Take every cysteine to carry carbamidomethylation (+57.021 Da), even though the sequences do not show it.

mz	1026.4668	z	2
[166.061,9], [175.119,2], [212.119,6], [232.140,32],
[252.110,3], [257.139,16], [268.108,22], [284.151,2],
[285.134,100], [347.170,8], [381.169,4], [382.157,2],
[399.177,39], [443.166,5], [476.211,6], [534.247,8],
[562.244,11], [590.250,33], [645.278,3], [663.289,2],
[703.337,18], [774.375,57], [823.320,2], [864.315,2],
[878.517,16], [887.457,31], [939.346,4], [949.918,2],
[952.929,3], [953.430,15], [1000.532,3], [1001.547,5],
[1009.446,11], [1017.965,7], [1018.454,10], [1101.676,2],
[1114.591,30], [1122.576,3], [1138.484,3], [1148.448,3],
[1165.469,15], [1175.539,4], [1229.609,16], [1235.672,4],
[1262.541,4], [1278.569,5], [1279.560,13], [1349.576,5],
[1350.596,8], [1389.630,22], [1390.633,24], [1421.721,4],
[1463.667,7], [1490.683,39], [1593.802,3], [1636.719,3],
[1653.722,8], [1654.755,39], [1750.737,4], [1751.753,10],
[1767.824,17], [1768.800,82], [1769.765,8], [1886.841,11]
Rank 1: FHNYTCDNLIAINEDGR, probability 99%
Bond coverage: 16 of 16; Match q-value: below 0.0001; Protein: Linoleate diol synthase (SMACR_09193, A0A8S9A3N1); Protein's organism: Sordaria macrospora; Residues the ladder does not order: none
Fragment assignments:
- 175.12: y1
- 232.14: y2
- 252.11: internal-HN
- 257.14: a2
- 285.13: b2
- 347.17: y3
- 381.17: b3-H2O
- 382.16: b3-NH3
- 399.18: b3
- 476.21: y4
- 534.25: a4
- 562.24: b4
- 590.25: y5
- 645.28: b5-H2O
- 663.29: b5
- 703.34: y6
- 774.38: y7
- 823.32: b6
- 887.46: y8
- 952.93: y16²⁺
- 1000.53: y9
- 1017.97: prec-NH3²⁺
- 1114.59: y10
- 1148.45: b9-NH3
- 1165.47: b9
- 1229.61: y11
- 1278.57: b10
- 1349.58: b11
- 1389.63: y12
- 1390.63: y12 M+1
- 1490.68: y13
- 1636.72: y14-NH3
- 1653.72: y14
- 1750.74: y15-NH3
- 1767.82: y15
- 1886.84: y16-H2O

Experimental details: Sample: Sordaria macrospora. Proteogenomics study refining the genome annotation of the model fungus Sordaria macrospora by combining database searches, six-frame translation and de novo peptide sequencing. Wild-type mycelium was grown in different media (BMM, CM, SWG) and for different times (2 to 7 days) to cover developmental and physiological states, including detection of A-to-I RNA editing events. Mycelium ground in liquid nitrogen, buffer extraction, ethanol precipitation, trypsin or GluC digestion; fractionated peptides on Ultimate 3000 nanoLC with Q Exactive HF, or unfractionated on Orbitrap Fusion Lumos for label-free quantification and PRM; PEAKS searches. Conditions of this sample: strain: R19027 (wild type); genotype: wild type; genome: PRJNA391581; material: mycelium; time: 7 days; medium: BMM liquid medium; method: trypsin digestion, pH 8. The digest was prepared with trypsin.